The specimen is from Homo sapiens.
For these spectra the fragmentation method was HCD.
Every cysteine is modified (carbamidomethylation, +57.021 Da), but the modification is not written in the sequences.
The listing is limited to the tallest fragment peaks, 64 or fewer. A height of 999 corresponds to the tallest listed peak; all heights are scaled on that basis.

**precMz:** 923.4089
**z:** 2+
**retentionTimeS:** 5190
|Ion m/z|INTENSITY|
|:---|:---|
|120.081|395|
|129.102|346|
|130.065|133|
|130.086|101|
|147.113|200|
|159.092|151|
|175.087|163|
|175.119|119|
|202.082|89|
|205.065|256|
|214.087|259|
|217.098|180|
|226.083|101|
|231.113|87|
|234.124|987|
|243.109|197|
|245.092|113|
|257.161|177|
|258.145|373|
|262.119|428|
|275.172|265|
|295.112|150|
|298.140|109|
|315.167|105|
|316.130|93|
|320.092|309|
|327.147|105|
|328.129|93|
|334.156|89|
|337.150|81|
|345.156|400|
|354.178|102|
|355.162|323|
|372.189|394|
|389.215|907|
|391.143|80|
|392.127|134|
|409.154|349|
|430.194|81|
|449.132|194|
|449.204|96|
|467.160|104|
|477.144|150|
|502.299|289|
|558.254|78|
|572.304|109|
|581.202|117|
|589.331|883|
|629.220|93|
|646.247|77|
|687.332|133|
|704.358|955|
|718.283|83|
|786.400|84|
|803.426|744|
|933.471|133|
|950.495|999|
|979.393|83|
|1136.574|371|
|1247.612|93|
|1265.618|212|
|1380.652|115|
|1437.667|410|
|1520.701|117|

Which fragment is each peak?
y1 = 147.113, y2 = 275.172, y3 = 389.215, y4 = 502.299, y5 = 589.331, y6 = 704.358, y7 = 803.426, y8 = 950.495, y9 = 1136.574, y10 = 1265.618, y11 = 1380.652, y12 = 1437.667, b2 = 262.119, b3 = 409.154, b5 = 581.202, y1-H2O = 129.102, y1-NH3 = 130.086, y2-H2O = 257.161, y2-NH3 = 258.145, y3-NH3 = 372.189, y5-NH3 = 572.304, y6-NH3 = 687.332, y7-NH3 = 786.400, y8-NH3 = 933.471, y10-H2O = 1247.612, y13-CH4SO = 1520.701, b2-NH3 = 245.092, b3-CH4SO = 345.156, b3-H2O = 391.143, b3-NH3 = 392.127, b6-CH4SO = 646.247, b8-CH4SO = 979.393, a2 = 234.124, M[Oxidation]G internal = 205.065, NQ internal = 243.109, FM[Oxidation] internal = 295.112, SLN internal = 315.167, EW internal = 316.130, M[Oxidation]GD internal = 320.092, WF internal = 334.156, DSLN internal = 430.194, M[Oxidation]GDE internal = 449.132, FVDS internal = 449.204, FM[Oxidation]GD internal = 467.160, imm(F) = 120.081, imm(W) = 159.092

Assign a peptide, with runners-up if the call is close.
1. NFM[Oxidation]GDEWFVDSLNQK (0.99)